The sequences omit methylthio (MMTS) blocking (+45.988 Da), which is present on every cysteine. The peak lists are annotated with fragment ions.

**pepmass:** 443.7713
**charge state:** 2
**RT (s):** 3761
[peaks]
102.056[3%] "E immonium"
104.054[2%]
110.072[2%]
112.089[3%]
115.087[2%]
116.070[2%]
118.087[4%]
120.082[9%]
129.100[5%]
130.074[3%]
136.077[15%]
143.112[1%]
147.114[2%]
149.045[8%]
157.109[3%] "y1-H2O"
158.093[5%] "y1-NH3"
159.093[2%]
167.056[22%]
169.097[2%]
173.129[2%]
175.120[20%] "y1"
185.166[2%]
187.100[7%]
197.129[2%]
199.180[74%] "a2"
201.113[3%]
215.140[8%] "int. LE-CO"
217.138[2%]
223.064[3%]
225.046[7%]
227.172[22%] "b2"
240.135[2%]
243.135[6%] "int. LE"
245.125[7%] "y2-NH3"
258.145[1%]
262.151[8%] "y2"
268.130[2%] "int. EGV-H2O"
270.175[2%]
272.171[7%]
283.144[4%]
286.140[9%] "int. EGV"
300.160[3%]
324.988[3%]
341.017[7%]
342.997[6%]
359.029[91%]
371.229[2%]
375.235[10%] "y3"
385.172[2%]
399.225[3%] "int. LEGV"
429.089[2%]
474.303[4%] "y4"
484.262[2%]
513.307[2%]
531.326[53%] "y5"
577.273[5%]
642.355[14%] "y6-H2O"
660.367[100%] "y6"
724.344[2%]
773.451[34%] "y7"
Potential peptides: {"ILEGVLSR": "confident"}
Chemical formula: C39H71N11O12
Precursor error: -0.4 ppm
Share of listed intensity explained: 60%
Cleavages seen: 7 of 7
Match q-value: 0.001
From protein: tripeptidyl-peptidase II (KY290_006768, A0ABQ7WHY8)
Residues: 1104-1111
Measured neutral mass: 885.528 Da

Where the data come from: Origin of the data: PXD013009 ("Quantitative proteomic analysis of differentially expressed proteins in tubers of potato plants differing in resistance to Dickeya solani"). The material is from Solanum tuberosum. Sample details: material: tuber tissue. Protease: trypsin. Acquisition was done on Q Exactive.